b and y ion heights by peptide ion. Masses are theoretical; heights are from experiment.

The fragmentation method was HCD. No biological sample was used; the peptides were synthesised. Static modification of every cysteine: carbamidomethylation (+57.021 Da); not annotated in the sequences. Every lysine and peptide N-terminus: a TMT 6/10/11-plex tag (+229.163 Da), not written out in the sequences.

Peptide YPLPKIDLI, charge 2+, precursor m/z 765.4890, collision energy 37
-----
393.2336 [999] = b1
464.3075 [20] = y6^2+
490.2863 [80] = b2
529.3442 [130] = b5^2+
569.3759 [20] = y8^2+
585.8862 [60] = b6^2+
603.3704 [190] = b3
643.3997 [709] = b7^2+
699.9417 [70] = b8^2+
830.5549 [20] = y5
927.6076 [370] = y6
1040.6917 [30] = y7
1137.7445 [290] = y8
-----

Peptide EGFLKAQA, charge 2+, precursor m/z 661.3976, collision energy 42
-----
218.1135 [30] = y2
289.1506 [20] = y3
359.2128 [629] = b1
416.2343 [440] = b2
517.3259 [549] = b5^2+
552.8445 [220] = b6^2+
563.3027 [999] = b3
616.8738 [190] = b7^2+
646.4086 [410] = y4
676.3867 [579] = b4
759.4926 [170] = y5
906.5610 [70] = y6
963.5825 [240] = y7
1033.6447 [30] = b5
-----

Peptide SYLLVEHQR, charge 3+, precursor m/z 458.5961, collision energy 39
-----
175.1190 [430] = y1
220.6219 [120] = y3^2+
303.1775 [160] = y2
317.2022 [290] = b1
440.2365 [390] = y3
480.2656 [999] = b2
569.2791 [440] = y4
593.3496 [929] = b3
668.3475 [340] = y5
706.4337 [340] = b4
781.4315 [110] = y6
805.5021 [40] = b5
-----

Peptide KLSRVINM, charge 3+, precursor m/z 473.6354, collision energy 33
-----
150.0583 [999] = y1
264.1013 [833] = y2
294.2177 [833] = b1^2+
350.7597 [500] = b2^2+
394.2757 [500] = b3^2+
472.3263 [500] = b4^2+
521.8605 [167] = b5^2+
578.4025 [666] = b6^2+
635.4240 [833] = b7^2+
719.3868 [333] = y6
832.4709 [500] = y7
-----

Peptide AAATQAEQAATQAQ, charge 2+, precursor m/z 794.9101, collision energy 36
-----
147.0764 [539] = y1
218.1135 [539] = y2
301.2073 [180] = b1
346.1721 [80] = y3
443.2816 [500] = b3
447.2198 [80] = y4
518.2569 [20] = y5
544.3292 [480] = b4
672.3878 [999] = b5
743.4249 [849] = b6
872.4675 [799] = b7
1000.5261 [450] = b8
1071.5632 [340] = b9
1142.6003 [190] = b10
1243.6479 [50] = b11
1371.7065 [10] = b12
-----

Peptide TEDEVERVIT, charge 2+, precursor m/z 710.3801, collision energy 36
-----
120.0655 [30] = y1
233.1496 [80] = y2
331.2179 [150] = b1
332.2180 [20] = y3
460.2605 [150] = b2
488.3191 [210] = y4
544.7747 [999] = b7^2+
545.2748 [320] = y9^2+
575.2874 [569] = b3
594.3089 [350] = b8^2+
617.3617 [30] = y5
650.8510 [380] = b9^2+
704.3300 [509] = b4
716.4301 [140] = y6
803.3984 [380] = b5
845.4727 [280] = y7
932.4410 [180] = b6
960.4996 [90] = y8
1089.5422 [80] = y9
-----

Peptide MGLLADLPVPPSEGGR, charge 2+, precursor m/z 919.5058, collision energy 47
-----
175.1190 [360] = y1
232.1404 [40] = y2
289.1619 [490] = y3
361.2107 [539] = b1
418.2321 [999] = b2
505.2365 [60] = y5
531.3162 [809] = b3
602.2892 [140] = y6
644.4003 [370] = b4
699.3420 [500] = y7
715.4374 [160] = b5
798.4105 [50] = y8
830.4644 [919] = b6
895.4632 [160] = y9
943.5484 [80] = b7
1008.5472 [300] = y10
1040.6012 [30] = b8
-----

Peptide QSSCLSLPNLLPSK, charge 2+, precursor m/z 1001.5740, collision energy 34
-----
358.2288 [110] = b1
376.2757 [110] = y1
445.2608 [50] = b2
463.3078 [20] = y2
532.2928 [40] = b3
560.3605 [999] = y3
673.4446 [140] = y4
692.3235 [80] = b4
786.5287 [30] = y5
805.4075 [100] = b5
892.4396 [200] = b6
900.5716 [10] = y6
997.6243 [310] = y7
1005.5236 [320] = b7
1110.7084 [30] = y8
1197.7405 [30] = y9
1216.6194 [30] = b9
1329.7034 [50] = b10
1442.7875 [80] = b11
-----

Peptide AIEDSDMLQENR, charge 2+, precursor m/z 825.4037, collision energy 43
-----
175.1190 [480] = y1
289.1619 [460] = y2
301.2073 [859] = b1
414.2914 [250] = b2
418.2045 [90] = y3
543.3340 [200] = b3
546.2631 [70] = y4
658.3609 [340] = b4
659.3471 [130] = y5
745.3929 [50] = b5
790.3876 [529] = y6
860.4199 [999] = b6
905.4146 [30] = y7
991.4604 [190] = b7
992.4466 [290] = y8
1104.5444 [30] = b8
1107.4735 [40] = y9
1236.5161 [40] = y10
-----

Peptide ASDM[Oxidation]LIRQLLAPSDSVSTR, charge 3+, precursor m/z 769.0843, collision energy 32
-----
503.2663 [500] = b3
549.2991 [999] = y5
729.4210 [500] = b11^2+
848.4108 [250] = y8
878.9769 [500] = b14^2+
-----

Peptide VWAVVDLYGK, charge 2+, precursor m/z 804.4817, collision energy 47
-----
329.2386 [999] = b1
376.2757 [150] = y1
433.2972 [300] = y2
515.3179 [569] = b2
586.3550 [549] = b3
596.3605 [170] = y3
685.4235 [170] = b4
709.4446 [120] = y4
784.4919 [30] = b5
824.4716 [50] = y5
899.5188 [130] = b6
923.5400 [30] = y6
1022.6083 [10] = y7
1093.6455 [10] = y8
-----

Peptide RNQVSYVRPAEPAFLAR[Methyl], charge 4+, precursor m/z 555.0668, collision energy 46
-----
189.1346 [999] = y1
193.6393 [340] = b1^2+
250.6608 [250] = b2^2+
260.1717 [160] = y2
314.6901 [320] = b3^2+
344.7107 [30] = y6^2+
364.2242 [160] = b4^2+
373.2558 [190] = y3
386.2713 [150] = b1
407.7403 [729] = b5^2+
411.5735 [40] = b8^3+
443.9245 [20] = b9^3+
467.6035 [50] = b10^3+
489.2719 [999] = b6^2+
493.2769 [10] = y9^2+
500.3142 [639] = b2
510.6177 [140] = b11^3+
520.3242 [210] = y4
538.8062 [310] = b7^2+
542.9686 [130] = b12^3+
566.6476 [70] = b13^3+
571.3275 [40] = y10^2+
591.3613 [220] = y5
616.8567 [30] = b8^2+
620.8617 [40] = y11^2+
628.3728 [50] = b3
665.3831 [30] = b9^2+
688.4141 [370] = y6
700.9016 [10] = b10^2+
702.3933 [80] = y12^2+
727.4412 [30] = b4
745.9094 [240] = y13^2+
765.4229 [100] = b11^2+
795.4435 [60] = y14^2+
813.9493 [30] = b12^2+
814.4733 [110] = b5
817.4567 [40] = y7
849.4679 [50] = b13^2+
859.4728 [20] = y15^2+
888.4938 [50] = y8
916.4943 [30] = y16^2+
923.0021 [10] = b14^2+
977.5366 [80] = b6
979.5441 [180] = b15^2+
985.5466 [150] = y9
1076.6050 [40] = b7
-----

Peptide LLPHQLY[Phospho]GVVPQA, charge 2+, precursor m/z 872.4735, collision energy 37
-----
218.1135 [200] = y2
315.1663 [999] = y3
343.2543 [150] = b1
414.2347 [50] = y4
456.3383 [420] = b2
466.3000 [240] = b6^2+
553.3911 [30] = b3
587.8148 [370] = b7^2+
616.3255 [909] = b8^2+
665.8597 [180] = b9^2+
690.4500 [280] = b4
715.3939 [20] = b10^2+
818.5086 [170] = b5
931.5927 [90] = b6
1174.6223 [40] = b7
1231.6438 [90] = b8
1330.7122 [140] = b9
1429.7806 [70] = b10
-----